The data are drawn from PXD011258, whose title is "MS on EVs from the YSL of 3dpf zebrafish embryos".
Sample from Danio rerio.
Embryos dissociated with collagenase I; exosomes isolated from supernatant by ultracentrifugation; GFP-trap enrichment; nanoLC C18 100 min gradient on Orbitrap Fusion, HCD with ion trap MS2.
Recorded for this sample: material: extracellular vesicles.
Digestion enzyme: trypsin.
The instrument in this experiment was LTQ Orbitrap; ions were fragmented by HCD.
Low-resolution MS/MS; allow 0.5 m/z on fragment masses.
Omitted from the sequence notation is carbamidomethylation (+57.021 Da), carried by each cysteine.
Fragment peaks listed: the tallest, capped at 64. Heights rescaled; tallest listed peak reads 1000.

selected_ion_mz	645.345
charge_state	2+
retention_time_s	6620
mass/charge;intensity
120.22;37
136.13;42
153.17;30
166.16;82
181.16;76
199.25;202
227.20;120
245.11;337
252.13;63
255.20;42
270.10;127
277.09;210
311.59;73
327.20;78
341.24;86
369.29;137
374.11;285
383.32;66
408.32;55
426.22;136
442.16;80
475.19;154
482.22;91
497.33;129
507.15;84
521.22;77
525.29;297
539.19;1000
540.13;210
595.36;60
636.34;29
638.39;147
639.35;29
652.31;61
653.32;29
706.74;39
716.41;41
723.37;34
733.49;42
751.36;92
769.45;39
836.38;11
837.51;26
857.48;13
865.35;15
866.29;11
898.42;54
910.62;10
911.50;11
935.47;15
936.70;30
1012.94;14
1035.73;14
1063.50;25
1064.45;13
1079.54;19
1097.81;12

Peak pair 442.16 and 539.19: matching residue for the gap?
A gap of 97.03 fits proline (P), residue mass 97.05.

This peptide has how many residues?
It has 12 residues.

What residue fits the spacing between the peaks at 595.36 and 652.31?
The match is glycine (G): gap 56.95, residue mass 57.02.

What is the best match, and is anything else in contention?
  ILPTAVGVPM(ox)EF (0.95)

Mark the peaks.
{"166.16": "y1", "442.16": "y3", "539.19": "y4", "638.39": "y5", "1063.50": "y10", "227.20": "b2", "595.36": "b6", "652.31": "b7", "751.36": "b8", "277.09": "y2-H2O", "521.22": "y4-H2O", "733.49": "b8-H2O", "199.25": "a2", "636.34": "p-H2O++", "120.22": "immonium F", "540.13": "y4 13C", "639.35": "y5 13C", "653.32": "b7 13C", "1064.45": "y10 13C"}